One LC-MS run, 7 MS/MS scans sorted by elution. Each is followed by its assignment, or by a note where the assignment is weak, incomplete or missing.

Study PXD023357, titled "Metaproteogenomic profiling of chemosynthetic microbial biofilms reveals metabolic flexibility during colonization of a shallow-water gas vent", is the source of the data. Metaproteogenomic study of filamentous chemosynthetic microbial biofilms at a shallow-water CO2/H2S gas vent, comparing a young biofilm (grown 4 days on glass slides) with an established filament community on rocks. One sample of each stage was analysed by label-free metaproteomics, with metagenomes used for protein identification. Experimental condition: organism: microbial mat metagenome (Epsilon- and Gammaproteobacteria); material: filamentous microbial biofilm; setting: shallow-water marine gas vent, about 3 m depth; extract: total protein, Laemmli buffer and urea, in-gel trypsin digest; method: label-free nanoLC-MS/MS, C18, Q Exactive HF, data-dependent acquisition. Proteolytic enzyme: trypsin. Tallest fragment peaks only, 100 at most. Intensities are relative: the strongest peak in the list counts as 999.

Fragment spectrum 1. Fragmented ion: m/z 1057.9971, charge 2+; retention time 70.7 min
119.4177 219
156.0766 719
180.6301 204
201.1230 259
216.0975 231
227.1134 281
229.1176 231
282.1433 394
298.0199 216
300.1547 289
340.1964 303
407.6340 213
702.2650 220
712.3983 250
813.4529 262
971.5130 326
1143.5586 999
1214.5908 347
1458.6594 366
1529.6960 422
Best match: EVAANTADEAGDGTTTATVLAH
How sure: secure, 99%
PTMs: none
Error: +1.5 ppm
Backbone bonds with an ion: 12 of 21
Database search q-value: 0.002
Precursor neutral mass: 2113.980 Da
Cleavage: one end was not made by the enzyme
Fragment annotation:
| m/z | ion |
|---|---|
| 156.0766 | y1 +H |
| 227.1134 | y2 +A |
| 340.1964 | y3 +L |
| 712.3983 | y7 |
| 813.4529 | y8 +T |
| 971.5130 | y10 +GT |
| 1143.5586 | y12 +GD |
| 1214.5908 | y13 +A |
| 1458.6594 | y15 +DE |
| 1529.6960 | y16 +A |
| 229.1176 | b2 +EV |
| 300.1547 | b3 +A |
| 282.1433 | b3-H2O |
| 201.1230 | a2 |
| 216.0975 | int(NT) |

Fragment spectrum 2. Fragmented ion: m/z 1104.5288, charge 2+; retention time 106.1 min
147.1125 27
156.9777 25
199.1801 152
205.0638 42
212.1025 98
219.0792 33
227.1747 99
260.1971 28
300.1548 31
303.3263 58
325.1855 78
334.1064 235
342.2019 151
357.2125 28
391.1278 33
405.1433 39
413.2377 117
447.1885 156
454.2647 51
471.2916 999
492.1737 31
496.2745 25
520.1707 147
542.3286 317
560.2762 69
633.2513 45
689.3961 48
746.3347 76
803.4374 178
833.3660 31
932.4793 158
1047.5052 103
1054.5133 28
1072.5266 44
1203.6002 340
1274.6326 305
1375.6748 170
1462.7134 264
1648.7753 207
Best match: no peptide assigned
Precursor neutral mass: 2207.043 Da

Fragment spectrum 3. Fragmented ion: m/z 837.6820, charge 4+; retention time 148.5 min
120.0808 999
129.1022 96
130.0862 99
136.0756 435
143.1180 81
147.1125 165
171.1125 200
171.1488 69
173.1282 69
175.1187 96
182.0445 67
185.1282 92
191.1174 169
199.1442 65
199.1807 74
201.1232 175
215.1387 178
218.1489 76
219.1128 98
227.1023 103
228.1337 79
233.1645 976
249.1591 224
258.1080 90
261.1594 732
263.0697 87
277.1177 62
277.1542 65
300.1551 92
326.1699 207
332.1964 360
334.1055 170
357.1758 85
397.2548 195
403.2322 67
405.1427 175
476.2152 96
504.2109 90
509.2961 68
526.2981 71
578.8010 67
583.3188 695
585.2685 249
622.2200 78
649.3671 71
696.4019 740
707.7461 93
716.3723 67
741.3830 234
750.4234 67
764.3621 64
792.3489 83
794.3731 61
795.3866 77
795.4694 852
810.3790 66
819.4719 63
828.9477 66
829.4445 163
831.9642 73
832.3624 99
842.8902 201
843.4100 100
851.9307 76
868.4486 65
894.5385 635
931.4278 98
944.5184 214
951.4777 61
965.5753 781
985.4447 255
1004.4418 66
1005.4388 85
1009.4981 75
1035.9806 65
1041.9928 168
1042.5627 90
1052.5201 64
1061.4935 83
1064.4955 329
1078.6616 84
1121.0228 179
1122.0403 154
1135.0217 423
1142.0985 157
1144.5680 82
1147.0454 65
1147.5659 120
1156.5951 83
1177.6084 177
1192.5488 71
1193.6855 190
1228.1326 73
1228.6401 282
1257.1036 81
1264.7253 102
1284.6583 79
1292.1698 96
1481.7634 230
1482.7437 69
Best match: FLAADM[+15.9949]VQTANSGHPGAPMGLADIAVVLGEHLK via the M+1 peak
How sure: secure, 99%
PTMs: oxidation on M6
Backbone bonds with an ion: 21 of 32
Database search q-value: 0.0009
Precursor neutral mass: 3346.699 Da (M+1 peak)
Fragment annotation:
| m/z | ion |
|---|---|
| 147.1125 | y1 +K |
| 397.2548 | y3 +HL |
| 526.2981 | y4 +E |
| 583.3188 | y5 +G |
| 696.4019 | y6 +L |
| 795.4694 | y7 +V |
| 894.5385 | y8 +V |
| 965.5753 | y9 +A |
| 1078.6616 | y10 +I |
| 1193.6855 | y11 +D |
| 1264.7253 | y12 +A |
| 831.9642 | y16²⁺ |
| 944.5184 | y19²⁺ +PGA |
| 1142.0985 | y23²⁺ |
| 1177.6084 | y24²⁺ +A |
| 1228.1326 | y25²⁺ +T |
| 1292.1698 | y26²⁺ +Q |
| 261.1594 | b2 +FL |
| 332.1964 | b3 +A |
| 403.2322 | b4 +A |
| 764.3621 | b7 +DM[+15.9949]V |
| 842.8902 | b17²⁺ |
| 985.4447 | b20²⁺ +PMG |
| 1041.9928 | b21²⁺ +L |
| 1135.0217 | b23²⁺ +AD |
| 129.1022 | y1-H2O |
| 130.0862 | y1-NH3 |
| 233.1645 | a2 |
| 143.1180 | int(GL-CO) |
| 171.1125 | int(GL) |
| 171.1488 | int(VV-CO) |
| 185.1282 | int(LA) |
| 199.1442 | int(VV) |
| 228.1337 | int(VQ) |
| 258.1080 | int(AAD) |
| 263.0697 | int(DM[+15.9949]) |
| 300.1551 | int(LAD) |
| 334.1055 | int(ADM[+15.9949]) |
| 357.1758 | int(GLAD) |
| 405.1427 | int(AADM[+15.9949]) |
| 476.2152 | int(M[+15.9949]VQT) |
| 585.2685 | int(PMGLAD) |
| 120.0808 | immonium F |
| 1228.6401 | y25²⁺ iso1 |

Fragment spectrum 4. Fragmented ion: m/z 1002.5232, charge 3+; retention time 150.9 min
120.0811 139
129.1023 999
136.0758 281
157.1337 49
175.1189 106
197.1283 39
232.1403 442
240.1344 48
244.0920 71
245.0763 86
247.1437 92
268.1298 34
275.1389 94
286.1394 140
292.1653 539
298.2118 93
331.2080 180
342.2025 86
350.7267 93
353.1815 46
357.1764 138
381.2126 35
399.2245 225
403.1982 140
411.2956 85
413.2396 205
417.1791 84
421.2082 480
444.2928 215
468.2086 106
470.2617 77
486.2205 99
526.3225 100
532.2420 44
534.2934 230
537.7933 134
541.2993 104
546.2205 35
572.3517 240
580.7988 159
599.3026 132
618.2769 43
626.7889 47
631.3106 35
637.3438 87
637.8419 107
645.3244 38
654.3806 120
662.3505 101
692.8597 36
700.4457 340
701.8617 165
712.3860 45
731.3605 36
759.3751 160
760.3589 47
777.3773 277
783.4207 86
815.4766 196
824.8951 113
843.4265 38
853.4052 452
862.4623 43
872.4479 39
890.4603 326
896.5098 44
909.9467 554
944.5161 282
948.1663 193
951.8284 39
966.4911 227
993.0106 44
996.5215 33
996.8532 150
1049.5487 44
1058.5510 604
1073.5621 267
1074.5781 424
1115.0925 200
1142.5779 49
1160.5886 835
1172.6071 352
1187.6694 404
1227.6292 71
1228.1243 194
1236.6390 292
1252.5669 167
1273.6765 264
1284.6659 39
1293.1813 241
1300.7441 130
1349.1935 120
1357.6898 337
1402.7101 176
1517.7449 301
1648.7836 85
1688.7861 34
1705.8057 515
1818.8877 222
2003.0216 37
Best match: not identified
Precursor neutral mass: 3004.548 Da

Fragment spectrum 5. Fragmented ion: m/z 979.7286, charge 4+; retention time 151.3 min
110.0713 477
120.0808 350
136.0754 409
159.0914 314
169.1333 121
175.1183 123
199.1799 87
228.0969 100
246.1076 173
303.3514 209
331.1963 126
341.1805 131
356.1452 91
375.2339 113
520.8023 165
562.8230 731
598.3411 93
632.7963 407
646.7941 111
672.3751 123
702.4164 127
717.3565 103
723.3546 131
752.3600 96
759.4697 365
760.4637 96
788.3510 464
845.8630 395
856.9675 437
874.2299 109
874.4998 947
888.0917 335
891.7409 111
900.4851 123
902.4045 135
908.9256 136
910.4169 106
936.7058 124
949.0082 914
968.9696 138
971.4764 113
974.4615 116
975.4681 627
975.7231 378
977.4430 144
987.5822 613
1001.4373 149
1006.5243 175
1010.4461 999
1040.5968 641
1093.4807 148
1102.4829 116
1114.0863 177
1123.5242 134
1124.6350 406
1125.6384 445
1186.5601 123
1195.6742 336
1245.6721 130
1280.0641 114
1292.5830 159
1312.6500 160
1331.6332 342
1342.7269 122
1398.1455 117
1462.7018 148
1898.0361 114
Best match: TGSITSFQAVYVPADDLTDPSPATTFAHLDATLVLSR with a calcium ion in place of two protons (+37.947 Da); the site is not settled
How sure: uncertain, 40%
Precursor neutral mass: 3914.885 Da
Fragment annotation:
| m/z | ion |
|---|---|
| 175.1183 | y1 +R |
| 375.2339 | y3 +LS |
| 759.4697 | y7 |
| 874.4998 | y8 +D |
| 987.5822 | y9 +L |
| 1124.6350 | y10 +H |
| 562.8230 | y10²⁺ |
| 1195.6742 | y11 +A |
| 598.3411 | y11²⁺ |
| 856.9675 | y16²⁺ |
| 900.4851 | y17²⁺ +S |
| 949.0082 | y18²⁺ +P |
| 1006.5243 | y19²⁺ +D |
| 1331.6332 | y25²⁺ |
| 888.0917 | y25³⁺ |
| 1462.7018 | y27²⁺ +YV |
| 975.4681 | y27³⁺ |
| 246.1076 | b3 +TGS |
| 228.0969 | b3-H2O |
| 341.1805 | b4-H2O |
| 110.0713 | immonium H |
| 120.0808 | immonium F |
| 136.0754 | immonium Y |
| 1125.6384 | y10 iso1 |

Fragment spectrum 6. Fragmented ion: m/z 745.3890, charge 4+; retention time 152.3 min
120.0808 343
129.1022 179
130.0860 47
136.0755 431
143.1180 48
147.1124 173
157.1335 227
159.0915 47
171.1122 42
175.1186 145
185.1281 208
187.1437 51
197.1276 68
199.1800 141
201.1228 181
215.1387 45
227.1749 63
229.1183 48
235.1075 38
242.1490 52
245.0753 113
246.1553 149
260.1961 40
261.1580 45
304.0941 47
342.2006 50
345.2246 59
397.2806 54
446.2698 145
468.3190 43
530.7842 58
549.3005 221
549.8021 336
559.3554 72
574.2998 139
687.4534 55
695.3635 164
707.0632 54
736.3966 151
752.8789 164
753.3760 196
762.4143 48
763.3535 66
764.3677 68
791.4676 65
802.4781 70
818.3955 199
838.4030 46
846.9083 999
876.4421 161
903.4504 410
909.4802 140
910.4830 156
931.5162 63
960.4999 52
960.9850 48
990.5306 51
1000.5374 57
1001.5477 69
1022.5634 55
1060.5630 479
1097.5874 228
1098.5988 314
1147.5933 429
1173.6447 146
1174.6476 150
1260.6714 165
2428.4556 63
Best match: [+27.9949]-YKSLQDIIAILGMDELSEEDKLTVAR
How sure: uncertain, 40%
Close rivals: YKS[+27.9949]LQDIIAILGMDELSEEDKLTVAR, outside chance, 30%; YK[+27.9949]SLQDIIAILGMDELSEEDKLTVAR, outside chance, 15%
Precursor neutral mass: 2977.527 Da
Fragment annotation (best match):
| m/z | ion |
|---|---|
| 175.1186 | y1 +R |
| 246.1553 | y2 +A |
| 345.2246 | y3 +V |
| 446.2698 | y4 +T |
| 559.3554 | y5 +L |
| 687.4534 | y6 +K |
| 802.4781 | y7 +D |
| 931.5162 | y8 +E |
| 1147.5933 | y10 +SE |
| 574.2998 | y10²⁺ |
| 1260.6714 | y11 +L |
| 695.3635 | y12²⁺ +E |
| 752.8789 | y13²⁺ +D |
| 818.3955 | y14²⁺ +M |
| 846.9083 | y15²⁺ +G |
| 903.4504 | y16²⁺ +L |
| 763.3535 | b6 |
| 876.4421 | b7 +I |
| 1060.5630 | b9 +IA |
| 530.7842 | b9²⁺ |
| 1173.6447 | b10 +I |
| 838.4030 | y15-NH3²⁺ |
| 143.1180 | int(LG-CO) |
| 157.1335 | int(IA-CO) |
| 171.1122 | int(LG) |
| 185.1281 | int(IA) |
| 187.1437 | int(LT-CO) |
| 197.1276 | int(LT-H2O) |
| 199.1800 | int(II-CO) |
| 201.1228 | int(SL) |
| 215.1387 | int(LT) |
| 227.1749 | int(II) |
| 229.1183 | int(DI) |
| 242.1490 | int(LQ) |
| 245.0753 | int(DE) |
| 304.0941 | int(GMD) |
| 342.2006 | int(DII) |
| 136.0755 | immonium Y |
| 753.3760 | y13²⁺ iso1 |
| 1174.6476 | b10 iso1 |

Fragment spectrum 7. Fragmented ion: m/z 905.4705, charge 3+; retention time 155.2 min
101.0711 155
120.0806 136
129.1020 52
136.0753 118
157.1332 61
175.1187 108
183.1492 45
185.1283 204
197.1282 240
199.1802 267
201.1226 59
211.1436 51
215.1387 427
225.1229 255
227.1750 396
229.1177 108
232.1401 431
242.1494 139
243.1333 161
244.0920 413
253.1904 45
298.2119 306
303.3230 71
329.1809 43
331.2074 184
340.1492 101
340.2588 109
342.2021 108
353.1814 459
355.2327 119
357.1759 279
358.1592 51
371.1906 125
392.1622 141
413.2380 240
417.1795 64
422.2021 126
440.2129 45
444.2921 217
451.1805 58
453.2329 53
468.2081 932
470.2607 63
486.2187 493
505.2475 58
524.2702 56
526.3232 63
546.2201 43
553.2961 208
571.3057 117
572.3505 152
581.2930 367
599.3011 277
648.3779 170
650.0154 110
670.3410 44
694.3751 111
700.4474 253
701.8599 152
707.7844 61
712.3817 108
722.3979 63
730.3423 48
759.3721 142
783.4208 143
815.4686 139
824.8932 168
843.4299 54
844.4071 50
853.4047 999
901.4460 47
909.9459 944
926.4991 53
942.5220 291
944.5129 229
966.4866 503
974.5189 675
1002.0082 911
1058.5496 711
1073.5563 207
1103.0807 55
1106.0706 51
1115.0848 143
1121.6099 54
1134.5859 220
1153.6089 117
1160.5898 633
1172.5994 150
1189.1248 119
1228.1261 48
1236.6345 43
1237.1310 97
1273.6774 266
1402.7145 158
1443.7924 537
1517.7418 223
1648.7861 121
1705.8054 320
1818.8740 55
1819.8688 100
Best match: unidentified
Precursor neutral mass: 2713.390 Da